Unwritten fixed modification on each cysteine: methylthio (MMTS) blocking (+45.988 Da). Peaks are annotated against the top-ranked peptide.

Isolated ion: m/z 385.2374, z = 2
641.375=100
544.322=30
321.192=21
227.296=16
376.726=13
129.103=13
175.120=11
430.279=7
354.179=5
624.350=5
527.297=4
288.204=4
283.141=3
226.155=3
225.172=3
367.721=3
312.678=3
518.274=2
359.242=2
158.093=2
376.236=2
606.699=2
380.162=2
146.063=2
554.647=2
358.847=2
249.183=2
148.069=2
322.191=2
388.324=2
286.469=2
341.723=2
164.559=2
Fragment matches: 641.375 = y(6), 544.322 = y(5), 321.192 = y(6) 2+, 376.726 = prec-NH3 2+, 175.120 = y(1), 430.279 = y(4), 354.179 = int PNAA, 624.350 = y(6)-NH3, 527.297 = y(5)-NH3, 288.204 = y(2), 283.141 = int PNA, 226.155 = b(2), 312.678 = y(6)-NH3 2+, 359.242 = y(3), 158.093 = y(1)-NH3, 376.236 = prec-H2O 2+, 322.191 = b(3)-H2O
Putative peptide: KPNAAIR - 99%
Calculated mass: 768.4606 Da; Precursor mass error: -0.5 ppm; Cleavages seen: 6 of 6; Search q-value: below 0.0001; Order not fixed by the main ion series: none

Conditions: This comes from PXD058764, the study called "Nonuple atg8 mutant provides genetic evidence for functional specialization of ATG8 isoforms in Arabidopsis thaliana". The sample originates from Arabidopsis thaliana. Seedlings in ½ MS or nitrogen-free ½ MS overnight, 50 µM biotin 1 h; streptavidin pull-down, on-bead trypsin digestion; nanoLC C18 120 min gradient, Orbitrap Exploris 480 DDA with FAIMS (CV −45/−60/−75 V). The digesting enzyme was trypsin. Measured on Orbitrap Exploris 480 (HCD).